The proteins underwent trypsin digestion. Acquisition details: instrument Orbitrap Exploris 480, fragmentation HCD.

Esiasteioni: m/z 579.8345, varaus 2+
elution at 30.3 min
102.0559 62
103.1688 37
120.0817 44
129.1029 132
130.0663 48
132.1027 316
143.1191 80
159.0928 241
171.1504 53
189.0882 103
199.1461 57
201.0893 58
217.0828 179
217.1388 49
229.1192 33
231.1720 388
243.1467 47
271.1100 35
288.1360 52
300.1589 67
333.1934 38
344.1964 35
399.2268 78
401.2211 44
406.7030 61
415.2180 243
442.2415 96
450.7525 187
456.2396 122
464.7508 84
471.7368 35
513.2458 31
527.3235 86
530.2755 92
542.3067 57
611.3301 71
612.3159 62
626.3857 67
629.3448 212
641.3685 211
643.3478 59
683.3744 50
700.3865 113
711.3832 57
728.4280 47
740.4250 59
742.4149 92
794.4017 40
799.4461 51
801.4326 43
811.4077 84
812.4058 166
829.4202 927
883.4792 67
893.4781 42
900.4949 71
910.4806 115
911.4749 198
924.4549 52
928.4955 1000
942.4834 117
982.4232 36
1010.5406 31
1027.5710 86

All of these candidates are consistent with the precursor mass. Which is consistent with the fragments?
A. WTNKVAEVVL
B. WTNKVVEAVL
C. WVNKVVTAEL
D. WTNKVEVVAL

WTNKVAEVVL, labeled A.

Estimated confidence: very strong
Fragment ions: 102.06 (immonium E); 132.10 (y(1)); 159.09 (immonium W); 171.15 (internal VV-28); 199.15 (internal VV); 201.09 (internal AE); 229.12 (internal EV); 231.17 (y(2)); 243.15 (internal NK); 288.14 (b(2)); 300.16 (internal VAE); 344.20 (internal TNK); 399.23 (internal VAEV); 406.70 (b(7)-17(2+)); 415.22 (b(7)(2+)); 456.24 (b(8)-17(2+)); 464.75 (b(8)(2+)); 513.25 (b(4)-17); 530.28 (b(4)); 611.33 (b(5)-18); 612.32 (b(5)-17); 629.34 (b(5)); 700.39 (b(6)); 801.43 (a(7)); 811.41 (b(7)-18); 812.41 (b(7)-17); 829.42 (b(7)); 900.49 (a(8)); 910.48 (b(8)-18); 911.47 (b(8)-17); 928.50 (b(8)); 1010.54 (b(9)-17); 1027.57 (b(9))